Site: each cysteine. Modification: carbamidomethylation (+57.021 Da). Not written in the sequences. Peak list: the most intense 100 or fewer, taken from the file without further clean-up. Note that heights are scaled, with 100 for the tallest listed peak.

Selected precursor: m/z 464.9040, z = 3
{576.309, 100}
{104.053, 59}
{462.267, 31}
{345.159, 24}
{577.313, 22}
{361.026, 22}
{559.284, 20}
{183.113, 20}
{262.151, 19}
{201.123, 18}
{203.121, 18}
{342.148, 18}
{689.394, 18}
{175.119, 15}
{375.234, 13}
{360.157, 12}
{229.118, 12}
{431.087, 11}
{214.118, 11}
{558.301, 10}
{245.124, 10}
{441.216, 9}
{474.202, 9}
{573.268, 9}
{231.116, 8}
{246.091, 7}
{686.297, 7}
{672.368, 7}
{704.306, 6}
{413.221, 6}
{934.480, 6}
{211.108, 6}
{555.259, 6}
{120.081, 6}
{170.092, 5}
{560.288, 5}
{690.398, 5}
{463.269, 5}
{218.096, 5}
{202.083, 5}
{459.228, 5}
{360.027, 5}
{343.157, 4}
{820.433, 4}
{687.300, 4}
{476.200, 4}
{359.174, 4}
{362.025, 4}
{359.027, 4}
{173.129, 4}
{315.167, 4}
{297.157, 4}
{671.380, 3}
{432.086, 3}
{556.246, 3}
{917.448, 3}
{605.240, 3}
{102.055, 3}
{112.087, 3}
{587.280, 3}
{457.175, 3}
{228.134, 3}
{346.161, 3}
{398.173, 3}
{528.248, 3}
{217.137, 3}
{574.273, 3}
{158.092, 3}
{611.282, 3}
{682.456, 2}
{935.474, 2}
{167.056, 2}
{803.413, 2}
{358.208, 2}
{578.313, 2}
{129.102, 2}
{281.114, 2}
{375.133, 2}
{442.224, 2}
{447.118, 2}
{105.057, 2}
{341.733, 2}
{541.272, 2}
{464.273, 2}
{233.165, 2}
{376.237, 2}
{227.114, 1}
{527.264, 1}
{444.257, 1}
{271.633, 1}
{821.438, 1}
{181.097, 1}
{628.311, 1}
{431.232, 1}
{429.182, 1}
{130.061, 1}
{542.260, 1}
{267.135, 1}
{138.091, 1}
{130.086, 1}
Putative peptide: EVMVNMLNSLSR
Confidence: 99%
Chemical formula: C57H101N17O19S2 | Precursor mass error: +0.0 ppm | Explained intensity: 79% | Backbone bonds with an ion: 10 of 11 | Source protein: Sperm microtubule inner protein 6 (SPMIP6, Q8NCR6) | Residues: 160-171 | Measured neutral mass: 1391.690 Da | Order not shown by the fragments: E1-V2
What each peak is: 102.055 is a1, 104.053 is imm(M), 105.057 is imm(M)+i, 112.087 is imm(R-17), 158.092 is y1-17, 175.119 is y1, 201.123 is a2, 202.083 is internal NS, 203.121 is internal VM-28, 211.108 is b2-18, 214.118 is internal VN, 218.096 is internal NM-28, 228.134 is internal LN, 229.118 is b2, 231.116 is internal VM, 245.124 is y2-17, 246.091 is internal NM, 262.151 is y2, 297.157 is internal LNS-18, 315.167 is internal LNS, 342.148 is b3-18, 345.159 is internal MVN, 346.161 is internal MVN+i, 358.208 is y3-17, 359.174 is internal NML, 360.157 is b3, 375.234 is y3, 376.237 is y3+i, 431.232 is a4, 441.216 is b4-18, 444.257 is y4-18, 459.228 is b4, 462.267 is y4, 463.269 is y4+i, 464.273 is y4+2i, 476.200 is internal MVNM, 555.259 is b5-18, 556.246 is b5-17, 558.301 is y5-18, 559.284 is y5-17, 560.288 is y5-17+i, 573.268 is b5, 574.273 is b5+i, 576.309 is y5, 577.313 is y5+i, 578.313 is y5+2i, 671.380 is y6-18, 672.368 is y6-17, 686.297 is b6-18, 687.300 is b6-18+i, 689.394 is y6, 690.398 is y6+i, 704.306 is b6, 803.413 is y7-17, 820.433 is y7, 821.438 is y7+i, 917.448 is y8-17, 934.480 is y8

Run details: The sample analysed here came from Homo sapiens. Experimental condition: material: ejaculated spermatozoa. Enzyme used for proteolysis: trypsin. Precursors were fragmented using HCD.